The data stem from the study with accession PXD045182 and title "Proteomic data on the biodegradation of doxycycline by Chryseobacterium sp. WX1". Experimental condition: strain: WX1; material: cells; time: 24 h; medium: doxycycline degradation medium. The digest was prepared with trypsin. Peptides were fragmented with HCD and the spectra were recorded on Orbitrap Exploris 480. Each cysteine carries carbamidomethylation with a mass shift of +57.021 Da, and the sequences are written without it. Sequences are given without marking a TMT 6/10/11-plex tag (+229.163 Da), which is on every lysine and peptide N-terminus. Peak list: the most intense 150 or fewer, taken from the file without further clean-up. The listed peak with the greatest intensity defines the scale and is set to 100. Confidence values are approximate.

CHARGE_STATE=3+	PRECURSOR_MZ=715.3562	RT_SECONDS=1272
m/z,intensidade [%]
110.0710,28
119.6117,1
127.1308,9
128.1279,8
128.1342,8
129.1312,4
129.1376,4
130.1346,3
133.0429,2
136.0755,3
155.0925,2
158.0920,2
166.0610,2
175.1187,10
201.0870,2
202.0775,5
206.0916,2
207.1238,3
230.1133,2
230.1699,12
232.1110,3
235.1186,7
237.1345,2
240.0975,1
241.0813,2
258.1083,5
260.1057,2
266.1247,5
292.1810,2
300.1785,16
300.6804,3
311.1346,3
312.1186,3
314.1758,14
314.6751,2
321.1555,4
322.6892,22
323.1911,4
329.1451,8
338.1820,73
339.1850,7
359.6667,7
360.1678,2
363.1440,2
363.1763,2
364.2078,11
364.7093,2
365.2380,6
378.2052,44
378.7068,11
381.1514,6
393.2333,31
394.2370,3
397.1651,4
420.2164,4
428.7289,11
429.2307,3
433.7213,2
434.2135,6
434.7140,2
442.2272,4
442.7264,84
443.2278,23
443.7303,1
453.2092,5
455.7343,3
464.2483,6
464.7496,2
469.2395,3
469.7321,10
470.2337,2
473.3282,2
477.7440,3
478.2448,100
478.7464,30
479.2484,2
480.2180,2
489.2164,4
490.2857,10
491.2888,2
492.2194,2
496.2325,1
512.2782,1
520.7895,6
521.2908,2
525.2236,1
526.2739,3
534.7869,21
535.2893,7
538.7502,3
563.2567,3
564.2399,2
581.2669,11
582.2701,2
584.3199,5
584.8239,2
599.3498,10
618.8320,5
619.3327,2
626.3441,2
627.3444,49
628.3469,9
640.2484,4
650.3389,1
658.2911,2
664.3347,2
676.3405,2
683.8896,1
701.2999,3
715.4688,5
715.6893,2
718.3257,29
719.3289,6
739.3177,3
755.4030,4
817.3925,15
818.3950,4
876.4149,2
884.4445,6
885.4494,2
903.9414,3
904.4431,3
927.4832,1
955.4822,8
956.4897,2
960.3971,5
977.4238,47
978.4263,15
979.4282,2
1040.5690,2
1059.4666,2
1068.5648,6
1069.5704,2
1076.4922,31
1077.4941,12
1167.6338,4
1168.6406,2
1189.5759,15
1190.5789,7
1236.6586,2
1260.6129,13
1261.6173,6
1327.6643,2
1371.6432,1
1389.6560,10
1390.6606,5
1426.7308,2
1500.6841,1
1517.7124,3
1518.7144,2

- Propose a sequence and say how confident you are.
  YPHQEALVCVHQN[+0.9840]YR
Match probability: 99%

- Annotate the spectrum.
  {"175.1187": "y1", "338.1820": "y2", "453.2092": "y3", "581.2669": "y4", "718.3257": "y5", "359.6667": "y5^2", "817.3925": "y6", "977.4238": "y7", "489.2164": "y7^2", "1076.4922": "y8", "538.7502": "y8^2", "1189.5759": "y9", "1260.6129": "y10", "1389.6560": "y11", "1517.7124": "y12", "876.4149": "y14^2", "393.2333": "b1", "490.2857": "b2", "627.3444": "b3", "314.1758": "b3^2", "755.4030": "b4", "378.2052": "b4^2", "884.4445": "b5", "442.7264": "b5^2", "955.4822": "b6", "478.2448": "b6^2", "1068.5648": "b7", "534.7869": "b7^2", "1167.6338": "b8", "584.3199": "b8^2", "1327.6643": "b9", "664.3347": "b9^2", "1426.7308": "b10", "903.9414": "b13^2", "158.0920": "y1-NH3", "321.1555": "y2-NH3", "563.2567": "y4-H2O", "564.2399": "y4-NH3", "701.2999": "y5-NH3", "960.3971": "y7-NH3", "1059.4666": "y8-NH3", "1371.6432": "y11-H2O", "1500.6841": "y12-NH3", "433.7213": "b5-H2O^2", "434.2135": "b5-NH3^2", "469.2395": "b6-H2O^2", "469.7321": "b6-NH3^2", "526.2739": "b7-NH3^2", "365.2380": "a1", "599.3498": "a3", "927.4832": "a6", "1040.5690": "a7", "201.0870": "internal-EA", "207.1238": "internal-PH-CO", "230.1133": "internal-QE-CO", "232.1110": "internal-VC-CO", "235.1186": "internal-PH", "237.1345": "internal-VH", "240.0975": "internal-QE-H2O", "258.1083": "internal-QE", "260.1057": "internal-VC", "266.1247": "internal-HQ", "311.1346": "internal-QEA-H2O", "329.1451": "internal-QEA", "363.1763": "internal-PHQ", "381.1514": "internal-HQN[+0.9840]", "397.1651": "internal-CVH", "442.2272": "internal-QEAL", "480.2180": "internal-VHQN[+0.9840]", "492.2194": "internal-PHQE", "496.2325": "internal-VCVH", "525.2236": "internal-CVHQ", "676.3405": "internal-PHQEAL", "110.0710": "imm. H", "133.0429": "imm. C(cam)", "136.0755": "imm. Y", "230.1699": "tag ion", "127.1308": "reporter", "128.1279": "reporter", "128.1342": "reporter", "129.1312": "reporter", "129.1376": "reporter", "130.1346": "reporter", "314.6751": "b3^2 iso1", "339.1850": "y2 iso1", "360.1678": "y5^2 iso1", "378.7068": "b4^2 iso1", "394.2370": "b1 iso1", "434.7140": "b5-NH3^2 iso1", "443.2278": "b5^2 iso1", "443.7303": "b5^2 iso2", "470.2337": "b6-NH3^2 iso1", "478.7464": "b6^2 iso1", "479.2484": "b6^2 iso2", "491.2888": "b2 iso1", "535.2893": "b7^2 iso1", "582.2701": "y4 iso1", "584.8239": "b8^2 iso1", "628.3469": "b3 iso1", "719.3289": "y5 iso1", "818.3950": "y6 iso1", "885.4494": "b5 iso1", "904.4431": "b13^2 iso1", "956.4897": "b6 iso1", "978.4263": "y7 iso1", "979.4282": "y7 iso2", "1069.5704": "b7 iso1", "1077.4941": "y8 iso1", "1168.6406": "b8 iso1", "1190.5789": "y9 iso1", "1261.6173": "y10 iso1", "1390.6606": "y11 iso1", "1518.7144": "y12 iso1"}

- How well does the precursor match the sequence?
  Using the theoretical m/z of 715.3563, one obtains an error of -0.2 ppm.

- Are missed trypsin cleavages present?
  It has none.

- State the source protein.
  AMP-binding protein (EU348_05250, A0A411DJU1, Chryseobacterium indologenes), residues 30 to 44.